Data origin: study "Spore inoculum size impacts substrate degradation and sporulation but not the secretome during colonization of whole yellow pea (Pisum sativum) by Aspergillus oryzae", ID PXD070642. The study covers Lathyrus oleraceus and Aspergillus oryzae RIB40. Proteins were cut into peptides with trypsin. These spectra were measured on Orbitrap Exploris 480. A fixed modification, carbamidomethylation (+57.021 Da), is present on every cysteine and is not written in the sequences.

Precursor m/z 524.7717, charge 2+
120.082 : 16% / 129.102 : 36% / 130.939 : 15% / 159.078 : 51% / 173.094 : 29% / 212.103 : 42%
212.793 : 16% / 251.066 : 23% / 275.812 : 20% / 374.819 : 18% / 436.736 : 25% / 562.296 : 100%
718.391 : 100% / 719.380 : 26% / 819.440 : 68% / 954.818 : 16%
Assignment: ASATGVSSNVR, probability 0.90
Calculated monoisotopic mass: 1047.5309 Da; Precursor mass error: -1.9 ppm; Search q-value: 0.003; Protein's organism: Aspergillus oryzae; Measured neutral mass: 1047.529 Da
Peak assignments: {"y5": 562.30, "y7": 718.39, "y8": 819.44, "b2": 159.08, "b3-18": 212.10, "internal-AT": 173.09, "y9-18(2+)": 436.74}